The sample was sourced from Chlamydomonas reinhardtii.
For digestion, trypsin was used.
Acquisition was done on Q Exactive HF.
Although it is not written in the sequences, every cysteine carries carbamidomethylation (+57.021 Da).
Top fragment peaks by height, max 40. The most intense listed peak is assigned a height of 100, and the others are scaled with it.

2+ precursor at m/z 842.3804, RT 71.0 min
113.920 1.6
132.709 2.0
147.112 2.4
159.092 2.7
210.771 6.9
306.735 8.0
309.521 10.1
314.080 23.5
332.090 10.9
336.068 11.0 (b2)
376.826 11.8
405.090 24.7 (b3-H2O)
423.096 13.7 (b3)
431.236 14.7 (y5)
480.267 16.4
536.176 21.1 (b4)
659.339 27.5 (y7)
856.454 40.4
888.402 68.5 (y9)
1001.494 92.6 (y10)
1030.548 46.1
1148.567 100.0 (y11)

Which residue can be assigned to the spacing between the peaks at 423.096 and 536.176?
Between the peaks lies a gap of 113.080, matching leucine or isoleucine (L/I), for which the residue mass is 113.084.

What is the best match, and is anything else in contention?
* (+27.99)-M(+15.99)CSLFINDLDAGAGR, probable

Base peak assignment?
mz=1148.567; ion=y11; description=the last 11 residues (FINDLDAGAGR), charge 1+

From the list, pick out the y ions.
y5, y7, y9, y10 and y11.

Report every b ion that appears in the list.
b2, b3 and b4.